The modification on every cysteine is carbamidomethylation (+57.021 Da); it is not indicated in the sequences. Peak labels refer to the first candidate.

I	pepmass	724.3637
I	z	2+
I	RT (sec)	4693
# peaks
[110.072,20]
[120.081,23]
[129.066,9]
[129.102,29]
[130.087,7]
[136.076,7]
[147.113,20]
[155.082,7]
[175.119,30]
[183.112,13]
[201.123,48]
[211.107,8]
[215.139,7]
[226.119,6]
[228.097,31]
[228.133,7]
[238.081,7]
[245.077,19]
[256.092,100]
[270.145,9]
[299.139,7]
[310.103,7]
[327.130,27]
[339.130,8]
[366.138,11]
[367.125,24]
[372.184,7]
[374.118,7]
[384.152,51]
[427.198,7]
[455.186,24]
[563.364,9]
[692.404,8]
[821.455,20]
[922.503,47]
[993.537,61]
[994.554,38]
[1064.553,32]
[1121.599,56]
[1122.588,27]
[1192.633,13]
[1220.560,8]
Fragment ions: 175.119 y1, 563.364 y4, 692.404 y5, 821.455 y6, 922.503 y7, 993.537 y8, 1064.553 y9, 1121.599 y10, 1192.633 y11, 256.092 b2, 327.130 b3, 384.152 b4, 455.186 b5, 238.081 b2-H2O, 310.103 b3-NH3, 366.138 b4-H2O, 367.125 b4-NH3, 228.097 a2, 299.139 a3, 129.066 internal-AG, 120.081 immonium F
Proposed sequence: [+26.0157]-DNAGAATEEFIKR [80%]

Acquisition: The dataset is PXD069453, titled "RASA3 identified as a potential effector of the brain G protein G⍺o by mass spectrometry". The sample was prepared from Mus musculus. Recorded for this sample: material: whole brain lysate immunoprecipitate; treatment: control IgG IP; extract: gel plug in-gel tryptic digest. Cleaved with trypsin. Instrument | Q Exactive Plus.